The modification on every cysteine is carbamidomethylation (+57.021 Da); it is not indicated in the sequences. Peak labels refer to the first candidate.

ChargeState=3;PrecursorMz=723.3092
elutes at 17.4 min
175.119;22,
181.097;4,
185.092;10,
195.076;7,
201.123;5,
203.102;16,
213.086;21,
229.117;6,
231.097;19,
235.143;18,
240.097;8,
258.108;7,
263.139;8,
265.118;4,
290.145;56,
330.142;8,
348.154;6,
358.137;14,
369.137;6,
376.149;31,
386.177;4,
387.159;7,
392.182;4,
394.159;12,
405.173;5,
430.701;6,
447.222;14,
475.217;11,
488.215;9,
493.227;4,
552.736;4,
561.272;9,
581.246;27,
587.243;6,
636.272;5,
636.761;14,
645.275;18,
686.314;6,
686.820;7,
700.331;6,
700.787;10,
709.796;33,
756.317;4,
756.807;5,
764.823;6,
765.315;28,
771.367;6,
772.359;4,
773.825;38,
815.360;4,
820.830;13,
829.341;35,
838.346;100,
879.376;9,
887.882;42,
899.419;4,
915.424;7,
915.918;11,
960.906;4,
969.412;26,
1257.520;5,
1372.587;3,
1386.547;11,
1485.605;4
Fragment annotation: 175.119 (y1), 201.123 (int(VE-CO)), 203.102 (a2), 213.086 (b2-H2O), 229.117 (int(VE)), 231.097 (b2), 235.143 (int(YV-CO)), 240.097 (int(EQ-H2O)), 258.108 (int(EQ)), 263.139 (int(YV)), 265.118 (int(TY)), 290.145 (y2), 330.142 (y5-NH3++), 376.149 (b3-H2O), 386.177 (int(NDR)), 387.159 (y3-H2O), 392.182 (int(YVE)), 394.159 (b3), 405.173 (y3), 475.217 (b4-H2O), 488.215 (y8++), 493.227 (b4), 552.736 (y9++), 561.272 (y4), 581.246 (y10++), 636.272 (y11-H2O++), 636.761 (y11-NH3++), 645.275 (y11++), 700.787 (y12-H2O++), 709.796 (y12++), 764.823 (y13-H2O++), 765.315 (y13-NH3++), 773.825 (y13++), 829.341 (y14-H2O++), 838.346 (y14++), 879.376 (b7), 887.882 (y15++), 960.906 (y16-NH3++), 969.412 (y16++)
Candidate: ETYVEQEQGENANDRN[+0.9840]DR
Confidence: 98%
Also possible: none in contention
Modifications: deamidation on N16; Molecular formula: C85H130N28O39; Monoisotopic mass: 2166.9050 Da; Precursor error: +0.4 ppm; Cleavages seen: 13 of 17; From protein: Exosome complex exonuclease RRP44 (DIS3, Q9Y2L1); Protein's organism: Homo sapiens; Order not shown by the fragments: E1-T2, N11-D14

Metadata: Sample: Homo sapiens. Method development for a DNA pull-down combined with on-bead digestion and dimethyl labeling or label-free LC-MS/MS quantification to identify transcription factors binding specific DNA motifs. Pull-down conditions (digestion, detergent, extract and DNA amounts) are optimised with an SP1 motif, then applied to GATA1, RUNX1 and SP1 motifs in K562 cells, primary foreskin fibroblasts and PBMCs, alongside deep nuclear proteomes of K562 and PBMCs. The protease used was trypsin. Fragmentation type: HCD.